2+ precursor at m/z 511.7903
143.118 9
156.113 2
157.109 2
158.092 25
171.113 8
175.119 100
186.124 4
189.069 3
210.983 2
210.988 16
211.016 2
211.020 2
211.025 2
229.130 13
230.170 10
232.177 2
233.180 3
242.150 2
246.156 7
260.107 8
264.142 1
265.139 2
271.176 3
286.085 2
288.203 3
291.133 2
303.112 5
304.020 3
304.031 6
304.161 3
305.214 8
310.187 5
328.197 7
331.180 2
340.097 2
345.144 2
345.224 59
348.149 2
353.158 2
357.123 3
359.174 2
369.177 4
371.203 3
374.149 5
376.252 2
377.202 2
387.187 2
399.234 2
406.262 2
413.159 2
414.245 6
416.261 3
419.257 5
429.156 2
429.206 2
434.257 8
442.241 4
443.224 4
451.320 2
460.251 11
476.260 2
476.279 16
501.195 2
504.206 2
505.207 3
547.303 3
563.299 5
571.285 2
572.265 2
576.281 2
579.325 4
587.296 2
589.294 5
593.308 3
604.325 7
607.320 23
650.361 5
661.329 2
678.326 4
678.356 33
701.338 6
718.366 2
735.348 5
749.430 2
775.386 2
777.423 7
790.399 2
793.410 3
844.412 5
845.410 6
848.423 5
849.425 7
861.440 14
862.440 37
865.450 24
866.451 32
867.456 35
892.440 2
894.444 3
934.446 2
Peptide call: [+304.2071]-NGMAVAR [0.99]
Modifications: a TMTpro tag on the N-terminus
Elemental formula: C36[13C]7H76N12[15N]2O12S
Monoisotopic mass: 1021.5663 Da
Explained intensity: 49%
From protein: Cystathionine gamma-lyase (Cth, P18757)
Organism: Rattus norvegicus
Fragment ions:
y_1	175.119
y_2	246.156
y_3	345.224
y_4	416.261
y_5	547.303
y_6	604.325
b_1	419.257
b_2	476.279
b_3	607.320
b_4	678.356
b_5	777.423
y_1-H2O	157.109
y_1-NH3	158.092
y_2-NH3	229.130
y_3-NH3	328.197
y_4-NH3	399.234
y_6-NH3	587.296
b_4-NH3	661.329
a_3	579.325
a_4	650.361
a_5	749.430
int(AV-CO)	143.118
int(AV)	171.113
int(GM)	189.069
int(AVA)	242.150
int(GMA)	260.107
int(GMAV)	359.174
whole tag	305.214

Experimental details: This sample is of Rattus norvegicus origin. Sample conditions: strain: Wistar (RjHan:WI), male; material: liver; fraction: 2. Proteolytic enzyme: trypsin. The fragmentation method was HCD, and the measurements were made on Q Exactive HF.